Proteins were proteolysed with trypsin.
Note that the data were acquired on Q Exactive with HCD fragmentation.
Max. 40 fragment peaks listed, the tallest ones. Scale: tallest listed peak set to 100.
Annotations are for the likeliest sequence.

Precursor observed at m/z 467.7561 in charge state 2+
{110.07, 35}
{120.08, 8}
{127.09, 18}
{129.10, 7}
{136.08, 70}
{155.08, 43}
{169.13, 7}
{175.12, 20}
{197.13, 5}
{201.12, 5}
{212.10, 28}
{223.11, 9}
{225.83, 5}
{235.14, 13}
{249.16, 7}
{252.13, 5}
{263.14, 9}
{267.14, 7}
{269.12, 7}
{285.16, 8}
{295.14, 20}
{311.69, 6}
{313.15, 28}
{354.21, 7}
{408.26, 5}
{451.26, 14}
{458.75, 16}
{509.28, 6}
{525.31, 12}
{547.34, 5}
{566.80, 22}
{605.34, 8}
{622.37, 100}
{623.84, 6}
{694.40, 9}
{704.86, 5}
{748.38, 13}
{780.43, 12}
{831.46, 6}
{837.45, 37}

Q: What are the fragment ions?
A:
m/z 175.12: y(1)
m/z 525.31: y(5)
m/z 622.37: y(6)
m/z 311.69: y(6)^2
m/z 780.43: y(8)
m/z 837.45: y(9)
m/z 155.08: b(2)
m/z 212.10: b(3)
m/z 313.15: b(4)
m/z 354.21: y(3)-NH3
m/z 451.26: y(4)-NH3
m/z 605.34: y(6)-NH3
m/z 295.14: b(4)-H2O
m/z 127.09: a(2)
m/z 458.75: p-H2O^2
m/z 169.13: int. PV-CO
m/z 197.13: int. PV
m/z 252.13: int. PGP

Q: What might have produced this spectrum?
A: PGGTPGPPVR (confidence 99%)

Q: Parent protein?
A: SWI/SNF-related matrix-associated actin-dependent regulator of chromatin subfamily D member 1 (SMARCD1, Q96GM5), residues 30 to 39.

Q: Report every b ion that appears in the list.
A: b2, b3 and b4.

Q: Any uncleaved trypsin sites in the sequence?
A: No.

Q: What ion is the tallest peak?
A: The peak at m/z 622.37 comes from y(6), that is, the last 6 residues (PGPPVR), charge 1+.